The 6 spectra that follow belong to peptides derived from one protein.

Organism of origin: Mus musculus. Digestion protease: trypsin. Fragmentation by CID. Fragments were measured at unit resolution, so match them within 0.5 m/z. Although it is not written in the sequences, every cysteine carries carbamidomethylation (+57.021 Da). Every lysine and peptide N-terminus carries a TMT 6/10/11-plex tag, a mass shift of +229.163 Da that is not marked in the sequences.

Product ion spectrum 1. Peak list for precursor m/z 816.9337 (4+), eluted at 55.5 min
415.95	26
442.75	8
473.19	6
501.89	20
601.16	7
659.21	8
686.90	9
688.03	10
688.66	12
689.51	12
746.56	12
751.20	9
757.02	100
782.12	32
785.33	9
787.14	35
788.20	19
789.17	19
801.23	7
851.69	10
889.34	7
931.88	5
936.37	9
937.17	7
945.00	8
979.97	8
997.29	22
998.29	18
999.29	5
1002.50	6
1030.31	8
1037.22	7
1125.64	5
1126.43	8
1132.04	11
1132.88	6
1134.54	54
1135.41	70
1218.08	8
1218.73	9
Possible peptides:
1) VSGGEQPIPLWNEHDGTTDGDKPK (0.99)
Assignments:
y16+++ 757.02
y16++ 1134.54
b6 787.14
b2 415.95
b8 997.29
y5++ 501.89
b6 iso1 788.20
y9++ 688.66
y10++ 746.56
b19++ 1132.04
y14+++ 686.90
y7 1218.73
b21++ 1218.08
b15++ 945.00
b5 659.21
y5 1002.50

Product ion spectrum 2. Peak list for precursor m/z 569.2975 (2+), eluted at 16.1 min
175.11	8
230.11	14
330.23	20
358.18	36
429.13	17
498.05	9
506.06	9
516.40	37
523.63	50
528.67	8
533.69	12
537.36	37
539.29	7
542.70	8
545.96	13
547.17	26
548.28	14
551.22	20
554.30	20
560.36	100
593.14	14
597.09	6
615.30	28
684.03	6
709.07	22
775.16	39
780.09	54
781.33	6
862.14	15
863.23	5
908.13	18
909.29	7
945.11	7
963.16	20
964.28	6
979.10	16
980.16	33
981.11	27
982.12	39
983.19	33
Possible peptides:
1) QASVCSTR (0.99)
Assignments:
prec-H2O++ 560.36
y7 780.09
b5 775.16
b3 516.40
b1 358.18
b4 615.30
y6 709.07
b7 963.16
a1 330.23
b2 429.13
b6 862.14
y4-NH3 506.06
b3-H2O 498.05
y1 175.11
b7-H2O 945.11
b7 iso1 964.28
b4-H2O 597.09
b6 iso1 863.23

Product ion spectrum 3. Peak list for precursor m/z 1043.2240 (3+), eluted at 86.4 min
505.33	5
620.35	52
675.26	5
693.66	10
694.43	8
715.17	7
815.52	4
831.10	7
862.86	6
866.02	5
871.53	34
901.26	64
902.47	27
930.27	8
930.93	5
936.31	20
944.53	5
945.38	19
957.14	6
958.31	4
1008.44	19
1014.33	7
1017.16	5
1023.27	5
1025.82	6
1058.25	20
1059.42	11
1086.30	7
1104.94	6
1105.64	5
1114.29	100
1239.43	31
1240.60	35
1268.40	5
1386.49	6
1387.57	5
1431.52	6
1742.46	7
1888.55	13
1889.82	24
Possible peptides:
1) TPTSVNQTPIETNEFPQLPEGLEK (0.99)
Assignments:
b18++ 1114.29
y6 901.26
y9++ 620.35
b14++ 871.53
y9 1239.43
b8 1058.25
b15-H2O++ or b15-NH3++ 936.31
b15++ 945.38
b15 1888.55
b8 iso1 1059.42
y10++ 693.66
y14++ 930.27
y7 1014.33
y17++ 1086.30
b5 715.17
b7 957.14
y10 1386.49
b18-H2O++ 1104.94
b10 1268.40
y13++ 866.02
y10 iso1 1387.57
y4 675.26
y12++ 815.52
b7 iso1 958.31

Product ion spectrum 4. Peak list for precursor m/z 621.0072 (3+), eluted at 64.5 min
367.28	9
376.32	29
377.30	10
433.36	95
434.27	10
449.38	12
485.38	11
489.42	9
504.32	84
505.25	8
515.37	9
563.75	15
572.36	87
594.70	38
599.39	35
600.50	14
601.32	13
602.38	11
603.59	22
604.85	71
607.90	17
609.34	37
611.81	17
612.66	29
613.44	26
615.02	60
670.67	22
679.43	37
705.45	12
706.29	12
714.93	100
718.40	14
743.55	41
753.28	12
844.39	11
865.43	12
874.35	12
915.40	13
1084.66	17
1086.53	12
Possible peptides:
1) GVVEETANNVDAGK (0.99)
Assignments:
b12++ 714.93
y2 433.36
b9++ 572.36
y3 504.32
prec-H2O+++ 615.02
b13++ 743.55
b11++ 679.43
y1 376.32
y5 718.40
b7 915.40
b7-H2O++ 449.38
b6 844.39
b3 485.38
y2 iso1 434.27
y1 iso1 377.30
b8++ 515.37
y3 iso1 505.25

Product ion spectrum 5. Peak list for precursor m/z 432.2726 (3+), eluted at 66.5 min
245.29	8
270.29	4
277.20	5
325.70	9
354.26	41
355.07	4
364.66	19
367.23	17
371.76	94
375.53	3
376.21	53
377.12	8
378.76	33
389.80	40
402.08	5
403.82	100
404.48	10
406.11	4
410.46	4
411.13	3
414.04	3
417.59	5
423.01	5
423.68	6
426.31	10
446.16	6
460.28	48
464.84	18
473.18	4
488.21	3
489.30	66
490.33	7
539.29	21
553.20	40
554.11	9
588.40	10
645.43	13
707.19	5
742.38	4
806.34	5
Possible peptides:
1) HWPGVLK (0.99)
Assignments:
b5++ 403.82
y5++ 371.76
y2 489.30
y1 376.21
b6++ 460.28
b4++ 354.26
b2 553.20
y6++ 464.84
b1 367.23
y4 645.43
y3 588.40
prec-H2O+++ 426.31
b3++ 325.70
b2 iso1 554.11
y2++ 245.29
y1 iso1 377.12
y2 iso1 490.33
b2++ 277.20
b5 806.34
y5 742.38

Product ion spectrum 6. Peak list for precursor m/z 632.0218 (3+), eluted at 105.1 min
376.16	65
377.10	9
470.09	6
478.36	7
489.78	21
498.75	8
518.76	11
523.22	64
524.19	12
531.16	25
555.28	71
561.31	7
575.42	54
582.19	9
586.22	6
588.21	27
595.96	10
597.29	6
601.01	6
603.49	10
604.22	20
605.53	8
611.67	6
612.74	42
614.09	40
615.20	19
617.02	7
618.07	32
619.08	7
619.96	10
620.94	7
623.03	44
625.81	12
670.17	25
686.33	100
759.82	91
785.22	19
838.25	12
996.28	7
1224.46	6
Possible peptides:
1) FFGGTVTGLDFFK (0.99)
Assignments:
b11++ or y11++ 686.33
b12++ or y12++ 759.82
b9++ 555.28
y1 376.16
y2 523.22
b10++ 612.74
y3 670.17
b8-H2O++ 489.78
b10-H2O++ or b10-NH3++ 604.22
y4 785.22
prec-H2O+++ 625.81
b6 838.25
y9-H2O++ 619.96
b8++ 498.75
y6++ 478.36
b8 996.28
b7++ 470.09
b10 1224.46

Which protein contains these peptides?
Bridge-like lipid transfer protein family member 1 (Bltp1, A2AAE1).